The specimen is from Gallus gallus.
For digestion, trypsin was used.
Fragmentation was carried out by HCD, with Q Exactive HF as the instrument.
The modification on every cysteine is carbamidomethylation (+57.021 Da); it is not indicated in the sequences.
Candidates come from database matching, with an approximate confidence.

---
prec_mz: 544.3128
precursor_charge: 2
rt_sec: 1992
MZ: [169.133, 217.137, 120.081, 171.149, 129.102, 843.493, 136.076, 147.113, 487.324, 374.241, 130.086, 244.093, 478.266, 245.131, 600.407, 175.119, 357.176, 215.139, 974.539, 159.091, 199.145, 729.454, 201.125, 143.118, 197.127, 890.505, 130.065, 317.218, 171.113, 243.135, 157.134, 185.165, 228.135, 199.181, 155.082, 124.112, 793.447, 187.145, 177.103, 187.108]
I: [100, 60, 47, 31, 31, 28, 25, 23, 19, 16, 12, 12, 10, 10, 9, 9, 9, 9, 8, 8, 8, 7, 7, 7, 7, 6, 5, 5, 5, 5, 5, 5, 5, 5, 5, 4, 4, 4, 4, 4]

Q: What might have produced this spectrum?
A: LMNEILGGIK [secure]

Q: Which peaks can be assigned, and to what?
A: 129.102 y1-H2O, 130.086 y1-NH3, 147.113 y1, 217.137 a2, 228.135 internal LGG, 245.131 b2, 317.218 y3, 357.176 internal NEI, 374.241 y4, 487.324 y5, 600.407 y6, 729.454 y7, 843.493 y8, 974.539 y9